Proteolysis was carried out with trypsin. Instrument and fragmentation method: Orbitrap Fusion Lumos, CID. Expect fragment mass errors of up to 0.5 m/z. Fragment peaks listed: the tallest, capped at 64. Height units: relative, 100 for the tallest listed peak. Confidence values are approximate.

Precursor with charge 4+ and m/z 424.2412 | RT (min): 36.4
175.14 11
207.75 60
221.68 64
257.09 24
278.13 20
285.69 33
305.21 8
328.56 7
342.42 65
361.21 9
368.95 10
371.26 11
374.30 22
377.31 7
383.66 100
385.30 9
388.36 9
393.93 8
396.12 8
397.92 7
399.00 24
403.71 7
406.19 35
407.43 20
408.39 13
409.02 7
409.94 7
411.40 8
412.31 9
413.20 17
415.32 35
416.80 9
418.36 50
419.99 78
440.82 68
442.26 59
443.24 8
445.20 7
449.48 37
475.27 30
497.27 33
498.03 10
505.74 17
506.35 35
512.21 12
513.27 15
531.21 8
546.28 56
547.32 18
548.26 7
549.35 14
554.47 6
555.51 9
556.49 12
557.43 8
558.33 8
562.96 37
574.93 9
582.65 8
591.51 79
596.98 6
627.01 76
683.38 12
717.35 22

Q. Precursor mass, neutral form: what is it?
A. The m/z less the proton mass (1.00728), all multiplied by 4, is 1692.936 Da.

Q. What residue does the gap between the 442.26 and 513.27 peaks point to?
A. The distance between the peaks is 71.01, which fits the residue mass of alanine (A), 71.04.

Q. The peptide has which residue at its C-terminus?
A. Arginine, i.e. R.

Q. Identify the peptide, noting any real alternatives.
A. (tmtpro)-HAGNLTLHANSVR [0.99]

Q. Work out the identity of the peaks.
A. 383.66 b_8(3+), 591.51 y_11(2+), 419.99 p-18(4+), 627.01 y_12(2+), 342.42 y_6(2+), 221.68 b_1(2+), 442.26 b_1, 546.28 y_5, 418.36 y_12(3+), 562.96 y_10(2+), 449.48 y_8(2+), 285.69 b_3(2+), 475.27 y_4, 257.09 b_2(2+) or y_2-17, 399.00 y_7(2+), 547.32 y_5 iso1, 505.74 y_9(2+), 513.27 b_2, 683.38 y_6, 175.14 y_1, 361.21 y_3, 574.93 b_8(2+), 443.24 b_1 iso1